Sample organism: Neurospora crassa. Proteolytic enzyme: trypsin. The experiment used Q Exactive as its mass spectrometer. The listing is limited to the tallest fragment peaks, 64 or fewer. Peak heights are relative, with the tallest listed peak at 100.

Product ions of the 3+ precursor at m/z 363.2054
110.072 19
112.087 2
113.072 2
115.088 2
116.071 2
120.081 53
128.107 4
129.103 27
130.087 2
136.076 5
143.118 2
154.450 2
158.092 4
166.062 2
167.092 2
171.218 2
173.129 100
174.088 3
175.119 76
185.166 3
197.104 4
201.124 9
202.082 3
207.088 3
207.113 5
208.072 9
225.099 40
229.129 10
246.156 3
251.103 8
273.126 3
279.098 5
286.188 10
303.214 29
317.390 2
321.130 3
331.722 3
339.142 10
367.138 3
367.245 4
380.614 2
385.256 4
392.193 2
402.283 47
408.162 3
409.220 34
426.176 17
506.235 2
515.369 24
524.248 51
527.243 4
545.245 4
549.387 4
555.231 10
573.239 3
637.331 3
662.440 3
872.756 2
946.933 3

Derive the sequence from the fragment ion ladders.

With a charge of 3+, the precursor at m/z 363.2054 amounts to 1086.594 Da as a neutral molecule.

The y series is read from the C-terminus and starts from water plus a proton (19.018):
y1 175.119: +156.101 = R
y2 303.214: +128.095 = K
y3 402.283: +99.069 = V
y4 515.369: +113.086 = L/I
y5 662.440: +147.071 = F
Spacing between the final y ion and MH+: 425.16 = a gap (residues unknown)

From the N-terminus, the b series, with one proton (1.007) as its origin:
b2 225.099: +224.092 = perhaps H + S (order unknown)
b3 339.142: +114.043 = N
b4 426.176: +87.034 = S
b5 573.239: +147.063 = F

Combined: (224.092 Da)NSFLVKR. These steps give only the mass of each gap. Leu and Ile weigh the same, so both are written L.

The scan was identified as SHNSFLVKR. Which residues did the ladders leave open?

224.092 = SH (calculated 224.091)
Peptide mass: 1086.593 Da (calculated).

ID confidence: 0.99
Fragment ions: 110.072 (Imm-H) | 112.087 (Imm-R-NH3) | 120.081 (Imm-F) | 158.092 (y1-NH3) | 174.088 (NS-CO internal) | 175.119 (y1) | 197.104 (a2) | 202.082 (NS internal) | 207.088 (b2-H2O) | 225.099 (b2) | 286.188 (y2-NH3) | 303.214 (y2) | 321.130 (b3-H2O) | 331.722 (y5++) | 339.142 (b3) | 385.256 (y3-NH3) | 402.283 (y3) | 408.162 (b4-H2O) | 426.176 (b4) | 515.369 (y4) | 545.245 (a5) | 555.231 (b5-H2O) | 573.239 (b5) | 662.440 (y5)